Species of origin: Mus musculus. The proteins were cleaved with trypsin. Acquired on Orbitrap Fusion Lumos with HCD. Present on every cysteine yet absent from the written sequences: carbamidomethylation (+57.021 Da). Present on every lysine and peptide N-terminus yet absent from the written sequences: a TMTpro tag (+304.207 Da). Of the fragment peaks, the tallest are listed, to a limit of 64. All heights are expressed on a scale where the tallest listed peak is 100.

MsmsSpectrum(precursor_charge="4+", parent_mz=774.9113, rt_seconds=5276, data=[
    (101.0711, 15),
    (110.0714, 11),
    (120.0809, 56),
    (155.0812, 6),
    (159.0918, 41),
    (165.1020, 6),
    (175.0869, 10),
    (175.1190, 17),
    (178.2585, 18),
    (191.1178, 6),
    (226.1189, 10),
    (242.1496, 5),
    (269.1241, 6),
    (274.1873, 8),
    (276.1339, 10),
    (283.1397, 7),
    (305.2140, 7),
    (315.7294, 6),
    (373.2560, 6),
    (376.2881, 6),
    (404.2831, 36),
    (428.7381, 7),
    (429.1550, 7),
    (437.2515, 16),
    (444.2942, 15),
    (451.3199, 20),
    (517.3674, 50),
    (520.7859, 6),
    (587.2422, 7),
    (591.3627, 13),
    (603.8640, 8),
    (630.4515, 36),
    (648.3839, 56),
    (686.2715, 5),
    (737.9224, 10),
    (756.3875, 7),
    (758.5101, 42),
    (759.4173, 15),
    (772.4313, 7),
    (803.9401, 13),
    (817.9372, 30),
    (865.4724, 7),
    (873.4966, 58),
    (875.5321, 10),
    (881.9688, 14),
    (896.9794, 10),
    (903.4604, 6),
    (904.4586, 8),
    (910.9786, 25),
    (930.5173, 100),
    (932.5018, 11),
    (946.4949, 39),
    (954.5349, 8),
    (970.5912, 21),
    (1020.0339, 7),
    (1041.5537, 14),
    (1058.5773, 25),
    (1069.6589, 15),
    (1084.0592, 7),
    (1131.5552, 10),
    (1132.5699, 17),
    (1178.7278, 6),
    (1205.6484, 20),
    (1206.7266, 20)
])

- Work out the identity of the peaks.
  imm Q (101.0711), imm H (110.0714), imm F (120.0809), PG internal (155.0812), imm W (159.0918), y(1)+ (175.1190), QP internal (226.1189), LQ internal (242.1496), PGN internal (269.1241), y(2)+ (274.1873), FQ internal (276.1339), QGP internal (283.1397), whole tag (305.2140), y(3)+ (373.2560), a(1)+ (376.2881), b(1)+ (404.2831), y(8)-NH3++ (428.7381), PGNC internal (429.1550), y(8)++ (437.2515), y(4)+ (444.2942), b(2)+ (517.3674), y(5)+ (591.3627), b(8)++ (603.8640), b(3)+ (630.4515), y(6)+ (648.3839), PGNCWA internal (686.2715), b(11)++ (737.9224), b(4)+ (758.5101), y(7)-NH3+ (759.4173), b(12)++ (817.9372), y(8)+ (873.4966), b(13)++ (910.9786), y(9)+ (930.5173), b(14)++ (946.4949), b(6)+ (970.5912), b(15)++ (1020.0339), y(10)-NH3+ (1041.5537), y(10)+ (1058.5773), b(7)+ (1069.6589), b(16)++ (1084.0592), a(8)+ (1178.7278), y(11)+ (1205.6484), b(8)+ (1206.7266)

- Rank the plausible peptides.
  VILQPDVHPGNCWAFQGPQGFAVVR, almost certain

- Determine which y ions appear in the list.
  y1, y2, y3, y4, y5, y6, y8, y9, y10 and y11.

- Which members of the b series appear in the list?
  b1, b2, b3, b4, b6, b7, b8, b11, b12, b13, b14, b15 and b16.

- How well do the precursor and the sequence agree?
  The expected m/z is 774.9095, making the error +2.3 ppm.